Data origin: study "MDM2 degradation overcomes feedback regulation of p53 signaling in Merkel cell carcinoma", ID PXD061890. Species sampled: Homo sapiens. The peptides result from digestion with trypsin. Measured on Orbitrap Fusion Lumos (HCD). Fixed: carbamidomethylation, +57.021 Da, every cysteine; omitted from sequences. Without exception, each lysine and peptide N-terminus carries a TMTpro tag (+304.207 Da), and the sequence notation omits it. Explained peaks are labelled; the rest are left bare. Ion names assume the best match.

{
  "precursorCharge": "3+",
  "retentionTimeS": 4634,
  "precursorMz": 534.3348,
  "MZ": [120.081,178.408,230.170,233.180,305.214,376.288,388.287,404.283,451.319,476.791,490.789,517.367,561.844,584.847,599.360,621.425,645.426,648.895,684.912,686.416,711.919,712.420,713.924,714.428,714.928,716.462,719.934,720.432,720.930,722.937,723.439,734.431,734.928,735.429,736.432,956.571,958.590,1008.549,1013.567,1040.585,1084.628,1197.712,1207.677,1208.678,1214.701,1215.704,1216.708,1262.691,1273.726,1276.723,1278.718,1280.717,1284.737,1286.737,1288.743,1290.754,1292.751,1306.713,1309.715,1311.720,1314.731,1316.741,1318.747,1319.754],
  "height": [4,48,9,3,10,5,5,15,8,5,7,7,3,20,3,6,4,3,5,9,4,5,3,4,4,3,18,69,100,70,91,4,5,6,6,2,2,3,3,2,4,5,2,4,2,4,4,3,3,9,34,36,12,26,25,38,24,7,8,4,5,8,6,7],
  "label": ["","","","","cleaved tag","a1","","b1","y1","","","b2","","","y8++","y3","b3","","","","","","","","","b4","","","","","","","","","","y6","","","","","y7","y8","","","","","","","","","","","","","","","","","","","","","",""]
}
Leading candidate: VLQALEGLK and a sodium ion in place of a proton (+21.982 Da), position not fixed by the fragments [40%]
Measured neutral mass: 1599.983 Da